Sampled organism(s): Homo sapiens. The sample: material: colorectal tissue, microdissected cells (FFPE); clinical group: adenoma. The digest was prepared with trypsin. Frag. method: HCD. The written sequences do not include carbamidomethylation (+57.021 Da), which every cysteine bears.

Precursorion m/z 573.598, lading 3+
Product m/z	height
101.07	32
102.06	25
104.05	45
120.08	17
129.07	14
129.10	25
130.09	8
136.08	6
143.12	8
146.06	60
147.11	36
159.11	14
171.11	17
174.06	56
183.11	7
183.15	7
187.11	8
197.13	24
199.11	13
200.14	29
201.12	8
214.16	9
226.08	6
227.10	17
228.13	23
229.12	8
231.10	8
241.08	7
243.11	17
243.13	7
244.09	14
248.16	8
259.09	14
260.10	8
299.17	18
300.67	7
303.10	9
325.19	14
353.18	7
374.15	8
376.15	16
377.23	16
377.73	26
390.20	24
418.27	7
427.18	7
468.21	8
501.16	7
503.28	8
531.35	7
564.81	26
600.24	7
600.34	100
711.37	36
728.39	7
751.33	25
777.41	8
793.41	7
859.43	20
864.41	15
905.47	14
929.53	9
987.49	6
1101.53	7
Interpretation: [+42.0106]-MEESVNQMQPLNEK
Estimated probability: 99%
Chemical formula: C70H115N19O27S2; Explained intensity: 64%; Protein: RNA-binding protein RO60 (RO60, P10155); Neutral mass: 1717.772 Da; Order not fixed by the main ion series: E3-V5, N12-E13
Identified fragments:
y(1)	147.11
y(3)	390.20
y(4)	503.28
y(5)	600.34
y(5)^2+	300.67
y(6)	728.39
y(7)	859.43
y(8)	987.49
y(9)	1101.53
b(1)	174.06
b(2)	303.10
y(1)-18	129.10
y(1)-17	130.09
y(6)-17	711.37
b(4)-18	501.16
b(5)-18	600.24
a(1)	146.06
int SV-28	159.11
int SV	187.11
int LN-28	200.14
int NE-18	226.08
int LN	228.13
int EE-28	231.10
int EE-18	241.08
int NQ	243.11
int NE	244.09
int EE	259.09
int QM	260.10
int PLN	325.19
int NQM	374.15
Imm-Q	101.07
Imm-E	102.06
Imm-M	104.05